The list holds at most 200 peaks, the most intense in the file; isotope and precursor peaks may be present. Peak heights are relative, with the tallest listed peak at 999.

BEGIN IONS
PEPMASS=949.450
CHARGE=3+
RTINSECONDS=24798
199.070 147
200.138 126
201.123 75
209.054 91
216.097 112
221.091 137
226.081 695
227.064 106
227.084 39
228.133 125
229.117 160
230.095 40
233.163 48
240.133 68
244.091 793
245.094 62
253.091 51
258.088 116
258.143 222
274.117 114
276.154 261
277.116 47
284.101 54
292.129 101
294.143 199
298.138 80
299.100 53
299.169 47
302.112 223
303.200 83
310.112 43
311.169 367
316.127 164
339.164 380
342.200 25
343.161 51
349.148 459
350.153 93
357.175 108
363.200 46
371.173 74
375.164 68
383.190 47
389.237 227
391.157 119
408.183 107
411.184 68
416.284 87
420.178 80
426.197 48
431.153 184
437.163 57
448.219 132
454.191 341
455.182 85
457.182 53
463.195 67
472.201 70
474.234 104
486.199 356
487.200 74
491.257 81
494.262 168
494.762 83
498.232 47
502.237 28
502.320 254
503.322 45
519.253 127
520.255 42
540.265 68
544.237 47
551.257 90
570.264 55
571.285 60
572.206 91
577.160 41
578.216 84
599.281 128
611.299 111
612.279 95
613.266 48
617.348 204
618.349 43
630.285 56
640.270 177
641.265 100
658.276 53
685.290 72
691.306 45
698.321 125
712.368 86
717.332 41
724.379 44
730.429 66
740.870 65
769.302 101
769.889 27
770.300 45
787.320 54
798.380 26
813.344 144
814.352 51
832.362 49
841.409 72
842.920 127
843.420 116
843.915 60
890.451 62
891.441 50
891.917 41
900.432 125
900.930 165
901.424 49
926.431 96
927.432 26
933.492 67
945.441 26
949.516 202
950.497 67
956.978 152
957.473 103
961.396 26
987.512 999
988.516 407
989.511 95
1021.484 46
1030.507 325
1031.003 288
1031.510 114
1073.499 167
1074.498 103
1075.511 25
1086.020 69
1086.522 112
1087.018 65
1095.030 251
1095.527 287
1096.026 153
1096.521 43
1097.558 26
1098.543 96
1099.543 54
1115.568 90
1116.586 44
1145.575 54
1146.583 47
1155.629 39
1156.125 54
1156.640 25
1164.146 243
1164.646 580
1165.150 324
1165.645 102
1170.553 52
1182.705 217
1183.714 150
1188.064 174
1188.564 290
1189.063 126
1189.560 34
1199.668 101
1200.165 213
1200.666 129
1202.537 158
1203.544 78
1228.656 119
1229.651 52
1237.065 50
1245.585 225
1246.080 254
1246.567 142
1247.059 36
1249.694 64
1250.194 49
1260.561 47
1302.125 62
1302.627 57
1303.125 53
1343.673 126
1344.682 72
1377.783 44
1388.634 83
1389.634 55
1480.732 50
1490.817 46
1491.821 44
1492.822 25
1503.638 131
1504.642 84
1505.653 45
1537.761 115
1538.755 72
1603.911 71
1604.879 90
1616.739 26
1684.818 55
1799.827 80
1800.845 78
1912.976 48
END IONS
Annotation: [(276.15, "y(2) +EK"), (389.24, "y(3) +I"), (502.32, "y(4) +L"), (617.35, "y(5) +D"), (730.43, "y(6) +I"), (890.45, "y(7) +C[+57.0215]"), (987.51, "y(8) +P"), (494.26, "y(8)^2"), (1115.57, "y(9) +Q"), (1228.66, "y(10) +L"), (1343.67, "y(11) +D"), (1480.73, "y(12) +H"), (740.87, "y(12)^2"), (1537.76, "y(13) +G"), (1684.82, "y(14) +F"), (842.92, "y(14)^2"), (900.43, "y(15)^2 +D"), (956.98, "y(16)^2 +I"), (1030.51, "y(17)^2 +F"), (1095.03, "y(18)^2 +E"), (1188.06, "y(19)^2 +W"), (1245.59, "y(20)^2 +D"), (1302.13, "y(21)^2 +I"), (244.09, "b(2) +EN"), (357.18, "b(3) +I"), (472.20, "b(4) +D"), (658.28, "b(5) +W"), (787.32, "b(6) +E"), (1503.64, "b(12)"), (258.14, "y(2)-H2O"), (1097.56, "y(9)-H2O"), (1098.54, "y(9)-NH3"), (891.92, "y(15)-NH3^2"), (1086.02, "y(18)-H2O^2"), (1086.52, "y(18)-NH3^2"), (1237.07, "y(20)-NH3^2"), (226.08, "b(2)-H2O"), (227.06, "b(2)-NH3"), (339.16, "b(3)-H2O"), (454.19, "b(4)-H2O"), (455.18, "b(4)-NH3"), (640.27, "b(5)-H2O"), (769.30, "b(6)-H2O"), (216.10, "a(2)"), (630.29, "a(5)"), (200.14, "NI-CO internal"), (201.12, "ID-CO internal"), (228.13, "NI internal"), (229.12, "ID internal"), (230.10, "PC[+57.0215]-CO internal"), (253.09, "HD internal"), (258.09, "PC[+57.0215] internal"), (274.12, "DW-CO internal"), (277.12, "EF internal"), (302.11, "DW internal"), (310.11, "GHD internal"), (316.13, "WE internal"), (342.20, "IDL internal"), (343.16, "NID internal"), (371.17, "PC[+57.0215]I internal"), (431.15, "DWE internal"), (457.18, "DFGH internal"), (463.20, "WEF internal"), (486.20, "PC[+57.0215]ID internal"), (544.24, "IDWE internal"), (599.28, "PC[+57.0215]IDL internal"), (712.37, "PC[+57.0215]IDLI internal"), (227.08, "b(2)-H2O isotope"), (245.09, "b(2) isotope"), (487.20, "PC[+57.0215]ID internal isotope"), (494.76, "y(8)^2 isotope"), (503.32, "y(4) isotope"), (618.35, "y(5) isotope"), (770.30, "b(6)-H2O isotope"), (843.42, "y(14)^2 isotope"), (843.92, "y(14)^2 2nd isotope"), (900.93, "y(15)^2 isotope"), (901.42, "y(15)^2 2nd isotope"), (957.47, "y(16)^2 isotope"), (988.52, "y(8) isotope"), (989.51, "y(8) 2nd isotope"), (1031.00, "y(17)^2 isotope"), (1031.51, "y(17)^2 2nd isotope"), (1087.02, "y(18)-NH3^2 isotope"), (1095.53, "y(18)^2 isotope"), (1096.03, "y(18)^2 2nd isotope"), (1096.52, "y(18)^2 3rd isotope"), (1099.54, "y(9)-NH3 isotope"), (1188.56, "y(19)^2 isotope"), (1189.06, "y(19)^2 2nd isotope"), (1189.56, "y(19)^2 3rd isotope"), (1229.65, "y(10) isotope"), (1246.08, "y(20)^2 isotope"), (1302.63, "y(21)^2 isotope"), (1303.13, "y(21)^2 2nd isotope"), (1344.68, "y(11) isotope"), (1504.64, "b(12) isotope"), (1505.65, "b(12) 2nd isotope"), (1538.76, "y(13) isotope")]
Interpretation: ENIDWEFIDFGHDLQPC[+57.0215]IDLIEK
Probability: 99%
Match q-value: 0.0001; From protein: Myosin motor domain-containing protein (TRIADDRAFT_20764, B3RQ46)
Further peaks fit a co-eluting peptide: GYQVAPAELEAILNGHPAVLESAVIGVK (3+), giving b(2) 221.09, y(3) 303.20, b(3) 349.15, y(4) 416.28, b(4) 448.22, b(5) 519.25, y(12) 1182.71, y(15) 1490.82, y(16) 1603.91

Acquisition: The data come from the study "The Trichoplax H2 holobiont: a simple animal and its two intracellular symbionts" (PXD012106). The origin of the sample is Trichoplax sp. H2. The sample: material: whole animals. Peptides were generated by digestion with trypsin. Acquisition: HCD on Q Exactive.